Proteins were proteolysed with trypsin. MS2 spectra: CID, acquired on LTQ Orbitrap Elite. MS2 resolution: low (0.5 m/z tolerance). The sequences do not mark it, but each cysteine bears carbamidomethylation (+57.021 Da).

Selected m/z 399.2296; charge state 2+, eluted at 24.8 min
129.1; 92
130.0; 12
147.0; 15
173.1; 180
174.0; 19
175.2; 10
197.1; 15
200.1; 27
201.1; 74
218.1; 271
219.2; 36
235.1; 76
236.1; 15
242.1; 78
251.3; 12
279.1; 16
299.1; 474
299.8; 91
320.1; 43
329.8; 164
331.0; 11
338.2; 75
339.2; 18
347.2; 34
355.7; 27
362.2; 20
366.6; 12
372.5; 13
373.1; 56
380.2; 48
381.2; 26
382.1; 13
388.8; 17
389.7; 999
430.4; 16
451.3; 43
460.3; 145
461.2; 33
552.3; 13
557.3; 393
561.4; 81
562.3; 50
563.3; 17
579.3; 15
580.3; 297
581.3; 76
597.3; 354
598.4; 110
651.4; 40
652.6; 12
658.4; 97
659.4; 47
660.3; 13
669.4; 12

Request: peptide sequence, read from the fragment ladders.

The 2+ precursor at m/z 399.2296 corresponds to a neutral mass of 796.445 Da.

For the y series, read from the C-terminus and start from water plus a proton (19.018):
y2 218.1: +199.1 = maybe A + K/Q; order not shown
y3 347.2: +129.1 = E
y4 460.3: +113.1 = L/I
y5 597.3: +137.0 = H
The last y ion falls 200.2 short of MH+, which corresponds to maybe A + E, or L/I + S, or T + V; order not shown

b ions in order from the N-terminus, measured from a proton (1.007):
b 338.2: +337.2 = a gap that this step does not resolve
b 451.3: +113.1 = L/I
b 580.3: +129.0 = E
b 651.4: +71.1 = A
Difference between MH+ less water and the last b ion: 128.0 = K/Q

From these steps alone: [200.2 Da]HLEA(K/Q). Mass does not tell L from I, so L stands for either.

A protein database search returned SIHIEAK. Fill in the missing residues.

200.2 Da is SI, whose residues add up to 200.116.
The whole peptide comes to 796.444 Da, against 796.445 measured.

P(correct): 99%
Peak assignments: y5++ 299.1, y5 597.3, b5 580.3, y2 218.1, a2 173.1, y4 460.3, y5 isotope 598.4, y1-H2O 129.1, b5 isotope 581.3, b3 338.2, b4 451.3, b3-H2O 320.1, b6 651.4, y3 347.2, y4 isotope 461.2, y2-H2O 200.1, y6++ 355.7, b6 isotope 652.6